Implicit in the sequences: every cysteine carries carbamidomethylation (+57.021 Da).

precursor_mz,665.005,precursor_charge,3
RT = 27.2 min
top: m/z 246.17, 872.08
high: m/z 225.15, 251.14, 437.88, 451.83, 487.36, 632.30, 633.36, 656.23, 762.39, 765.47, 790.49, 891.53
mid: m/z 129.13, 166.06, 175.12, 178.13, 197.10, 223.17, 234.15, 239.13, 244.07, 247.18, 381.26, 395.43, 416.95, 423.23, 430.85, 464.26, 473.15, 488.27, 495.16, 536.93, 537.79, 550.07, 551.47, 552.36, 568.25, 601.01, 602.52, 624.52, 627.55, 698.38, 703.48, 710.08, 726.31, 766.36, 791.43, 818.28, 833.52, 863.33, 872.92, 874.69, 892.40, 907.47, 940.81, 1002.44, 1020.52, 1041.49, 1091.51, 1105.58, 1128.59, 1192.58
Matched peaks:
m/z 175.12: y1 +R
m/z 246.17: y2 +A
m/z 632.30: y6
m/z 703.48: y7 +A
m/z 790.49: y8 +S
m/z 891.53: y9 +T
m/z 1020.52: y10 +E
m/z 1091.51: y11 +A
m/z 872.08: y17^2
m/z 940.81: y18^2 +H
m/z 627.55: y18^3
m/z 251.14: b2 +IH
m/z 464.26: b4 +GR
m/z 451.83: b8^2
m/z 487.36: b9^2 +A
m/z 602.52: b11^2 +ET
m/z 710.08: b14^2 +SAG
m/z 874.69: b17^2 +TID
m/z 1002.44: y10-18
m/z 223.17: a2
m/z 765.47: b7 or y15^2
m/z 791.43: y8 iso1
m/z 892.40: y9 iso1
Call: IHGRPGFHAETSAGTIDAR, probability 0.99
Modifications: none
Chemical formula: C85H133N29O27
Backbone bonds with an ion: 12 of 18
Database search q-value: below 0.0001
From protein: Flavin-containing monooxygenase FMO (MSMEI_1641, I7FGZ2)
Position in protein: 107-125
Protein's organism: Mycolicibacterium smegmatis
Residues the ladder does not order: G3-R4, P5-H8, T15-D17

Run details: The analysed material came from Mycolicibacterium smegmatis. Sample conditions: material: whole cells; medium: Middlebrook 7H9; time: mid-exponential phase (OD600 0.8); genotype: nagA deletion mutant. Peptides were produced with trypsin as the protease. MS/MS acquired on Orbitrap Fusion. Fragments were measured at unit resolution, so match them within 0.5 m/z.